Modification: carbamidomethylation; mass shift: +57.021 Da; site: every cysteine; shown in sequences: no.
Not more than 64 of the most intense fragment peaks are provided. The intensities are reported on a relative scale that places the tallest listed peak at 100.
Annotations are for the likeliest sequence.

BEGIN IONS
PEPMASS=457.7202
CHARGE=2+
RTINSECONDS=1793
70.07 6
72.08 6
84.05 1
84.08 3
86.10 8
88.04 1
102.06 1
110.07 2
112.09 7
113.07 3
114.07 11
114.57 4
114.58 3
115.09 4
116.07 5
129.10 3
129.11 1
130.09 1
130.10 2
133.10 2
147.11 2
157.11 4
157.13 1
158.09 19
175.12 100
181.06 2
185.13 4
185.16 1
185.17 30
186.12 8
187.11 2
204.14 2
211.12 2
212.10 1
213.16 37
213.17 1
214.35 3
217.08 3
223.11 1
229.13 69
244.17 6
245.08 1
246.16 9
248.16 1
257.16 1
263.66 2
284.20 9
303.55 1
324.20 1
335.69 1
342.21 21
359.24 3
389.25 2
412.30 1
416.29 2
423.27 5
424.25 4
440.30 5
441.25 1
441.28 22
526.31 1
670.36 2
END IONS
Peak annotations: 175.12 y1+ | 389.25 y3+ | 526.31 y4+ | 263.66 y4++ | 670.36 y6+ | 335.69 y6++ | 245.08 b2+ | 157.11 y1-H2O+ | 158.09 y1-NH3+ | 88.04 a1+ | 217.08 a2+ | 84.05 imm. E-H2O | 86.10 imm. L/I | 102.06 imm. E | 110.07 imm. H | 112.09 imm. R-NH3 | 129.11 imm. R
Candidate sequences:
* DEGSHTLR: 95%
Elemental formula: C36H59N13O15; Precursor error: +0.5 ppm; Protein match: Phosphopentomutase (deoB, P63925); Position in protein: 29-36; Taxon: Staphylococcus aureus

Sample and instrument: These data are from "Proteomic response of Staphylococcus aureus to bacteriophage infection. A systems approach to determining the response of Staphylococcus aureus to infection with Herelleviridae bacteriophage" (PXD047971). organism=Staphylococcus aureus. The peptides result from digestion with trypsin. Instrument | Q Exactive HF.